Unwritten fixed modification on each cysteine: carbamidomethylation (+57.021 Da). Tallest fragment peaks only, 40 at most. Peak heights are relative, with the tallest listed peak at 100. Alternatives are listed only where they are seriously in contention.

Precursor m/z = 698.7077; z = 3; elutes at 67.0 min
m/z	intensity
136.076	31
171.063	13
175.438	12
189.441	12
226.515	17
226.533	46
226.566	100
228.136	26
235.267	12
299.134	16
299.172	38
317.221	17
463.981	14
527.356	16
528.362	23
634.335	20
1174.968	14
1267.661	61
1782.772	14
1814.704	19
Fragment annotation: 1267.661 -> y11 | 634.335 -> y11^2 | 228.136 -> b3 | 299.172 -> b4
Top candidate: GGIAITNTVPLTSIDHDEIK
Conf.: 60%
Other contenders: none of these - 40%
Measured neutral mass: 2093.101 Da

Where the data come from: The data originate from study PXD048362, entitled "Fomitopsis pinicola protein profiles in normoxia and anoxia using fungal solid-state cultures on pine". Sample origin: Fomitopsis pinicola. The sample was digested using trypsin. The instrument was Orbitrap Exploris 480.